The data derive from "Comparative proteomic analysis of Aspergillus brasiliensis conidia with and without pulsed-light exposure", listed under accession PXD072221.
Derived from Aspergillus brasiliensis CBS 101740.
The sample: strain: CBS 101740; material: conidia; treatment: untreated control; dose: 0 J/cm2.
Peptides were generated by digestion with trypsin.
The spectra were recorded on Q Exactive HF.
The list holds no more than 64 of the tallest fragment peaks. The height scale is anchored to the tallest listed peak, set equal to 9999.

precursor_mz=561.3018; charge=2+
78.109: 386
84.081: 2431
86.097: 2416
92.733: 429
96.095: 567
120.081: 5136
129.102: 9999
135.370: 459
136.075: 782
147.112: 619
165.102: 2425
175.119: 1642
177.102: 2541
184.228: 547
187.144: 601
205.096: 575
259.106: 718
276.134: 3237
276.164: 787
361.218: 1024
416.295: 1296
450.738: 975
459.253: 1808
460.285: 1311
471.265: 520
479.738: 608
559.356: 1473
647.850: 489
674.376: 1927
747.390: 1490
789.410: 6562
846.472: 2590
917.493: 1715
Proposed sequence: GFKDDVVSVR, 0.99
Modified residues: none | Monoisotopic mass: 1120.5877 Da | Error: +1.2 ppm | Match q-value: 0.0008 | From protein: Importin N-terminal domain-containing protein (ASPBRDRAFT_56481, A0A1L9UGB0) | Protein positions: 187-196 | Organism: Aspergillus brasiliensis | Precursor neutral mass: 1120.589 Da | Residues the ladder does not order: G1-F2, S8-V9
Peak labels:
K-NH3 immonium: 84.081
F immonium: 120.081
y1: 175.119
a2: 177.102
b2: 205.096
y3: 361.218
y8-NH3²⁺: 450.738
y8²⁺: 459.253
y4: 460.285
y5: 559.356
y6: 674.376
y7: 789.410
y8: 917.493